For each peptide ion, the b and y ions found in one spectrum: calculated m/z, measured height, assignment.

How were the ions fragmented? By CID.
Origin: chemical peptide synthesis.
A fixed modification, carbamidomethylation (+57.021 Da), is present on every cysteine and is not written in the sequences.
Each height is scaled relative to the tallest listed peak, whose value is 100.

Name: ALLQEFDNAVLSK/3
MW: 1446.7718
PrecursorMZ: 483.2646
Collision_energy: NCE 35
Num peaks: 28
147.113 1 y1+
174.118 1 y3++
185.128 17 b2+
223.652 14 y4++
234.145 2 y2+
259.171 4 y5++
298.213 10 b3+
316.192 9 y6++
347.229 66 y3+
373.706 9 y7++
426.271 19 b4+
446.297 75 y4+
447.240 44 y8++
511.761 10 y9++
517.334 14 y5+
555.314 23 b5+
575.791 13 y10++
631.377 15 y6+
632.333 100 y11++
688.875 3 y12++
702.382 8 b6+
746.404 11 y7+
817.409 6 b7+
893.473 1 y8+
931.452 15 b8+
1002.489 24 b9+
1022.515 1 y9+
1101.557 1 b10+

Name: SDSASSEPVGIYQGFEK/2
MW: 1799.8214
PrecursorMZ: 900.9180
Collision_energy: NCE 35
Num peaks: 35
276.155 1 y2+
290.098 1 b3+
361.135 1 b4+
423.224 1 y3+
448.167 2 b5+
471.240 2 y8++
480.245 8 y4+
535.199 2 b6+
569.301 2 y10++
608.304 7 y5+
664.242 22 b7+
677.338 1 y12++
720.854 3 y13++
756.372 4 y14++
761.295 2 b8+
771.367 51 y6+
799.888 6 y15++
857.402 2 y16++
860.363 16 b9+
884.451 8 y7+
917.385 1 b10+
941.473 31 y8+
1030.469 25 b11+
1040.541 2 y9+
1137.594 100 y10+
1193.532 5 b12+
1266.636 11 y11+
1321.591 5 b13+
1353.668 10 y12+
1378.612 1 b14+
1440.701 7 y13+
1511.738 3 y14+
1525.681 2 b15+
1598.770 1 y15+
1654.723 2 b16+

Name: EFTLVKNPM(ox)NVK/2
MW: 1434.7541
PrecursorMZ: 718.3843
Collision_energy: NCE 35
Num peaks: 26
246.181 2 y2+
277.118 4 b2+
360.224 35 y3+
378.166 12 b3+
416.732 1 b7++
423.729 4 y7++
465.258 1 b8++
473.263 44 y8++
491.250 16 b4+
507.260 7 y4+
529.805 11 y9++
580.329 39 y10++
590.318 29 b5+
595.797 3 b10++
604.312 55 y5+
645.332 9 b11++
832.456 19 b7+
846.450 100 y7+
929.509 2 b8+
945.519 46 y8+
1058.603 13 y9+
1076.544 3 b9+
1159.650 7 y10+
1190.587 4 b10+
1289.656 7 b11+
1306.719 3 y11+

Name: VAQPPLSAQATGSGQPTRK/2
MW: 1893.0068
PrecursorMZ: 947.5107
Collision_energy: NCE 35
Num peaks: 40
299.171 1 b3+
303.214 1 y2+
396.224 1 b4+
404.262 1 y3+
466.251 1 y9++
493.277 1 b5+
501.314 4 y4+
601.318 1 y12++
606.361 1 b6+
629.373 1 y5+
644.834 1 y13++
686.394 2 y6+
693.393 1 b7+
701.376 1 y14++
749.902 2 y15++
764.430 1 b8+
773.426 1 y7+
798.429 100 y16++
830.448 3 y8+
862.458 3 y17++
874.458 2 b18++
892.489 1 b9+
897.977 2 y18++
931.496 4 y9+
963.526 1 b10+
1002.533 4 y10+
1064.573 1 b11+
1121.595 1 b12+
1130.591 4 y11+
1201.628 5 y12+
1208.627 1 b13+
1265.648 1 b14+
1288.660 6 y13+
1393.707 2 b15+
1401.745 1 y14+
1490.760 1 b16+
1498.797 4 y15+
1591.807 1 b17+
1595.850 9 y16+
1747.909 1 b18+